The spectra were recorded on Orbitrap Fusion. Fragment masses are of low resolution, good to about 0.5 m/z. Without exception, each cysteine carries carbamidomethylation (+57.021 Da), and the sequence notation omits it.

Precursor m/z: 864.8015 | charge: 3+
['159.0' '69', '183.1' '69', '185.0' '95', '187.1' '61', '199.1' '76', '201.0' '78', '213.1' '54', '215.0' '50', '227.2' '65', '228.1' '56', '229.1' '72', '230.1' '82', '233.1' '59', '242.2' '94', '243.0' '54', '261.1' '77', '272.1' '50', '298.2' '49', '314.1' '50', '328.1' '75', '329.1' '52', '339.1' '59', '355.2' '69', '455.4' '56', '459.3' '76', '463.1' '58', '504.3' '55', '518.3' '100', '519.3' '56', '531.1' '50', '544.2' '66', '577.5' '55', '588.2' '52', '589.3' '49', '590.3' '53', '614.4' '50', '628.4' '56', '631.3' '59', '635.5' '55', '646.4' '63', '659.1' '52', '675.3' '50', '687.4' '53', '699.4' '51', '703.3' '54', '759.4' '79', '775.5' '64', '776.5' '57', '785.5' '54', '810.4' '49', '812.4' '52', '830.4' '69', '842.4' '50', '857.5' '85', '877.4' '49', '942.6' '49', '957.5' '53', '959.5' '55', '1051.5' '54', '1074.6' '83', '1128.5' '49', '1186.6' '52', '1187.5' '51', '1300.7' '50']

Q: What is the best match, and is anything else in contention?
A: FLNLLMNDAIFLLDEAIQYLSK[Label:13C(6)15N(2)] (near certain)

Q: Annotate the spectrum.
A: 242.2 -> y2, 355.2 -> y3, 518.3 -> y4, 646.4 -> y5, 759.4 -> y6, 830.4 -> y7, 959.5 -> y8, 1074.6 -> y9, 1300.7 -> y11, 261.1 -> b2, 703.3 -> b12++, 233.1 -> a2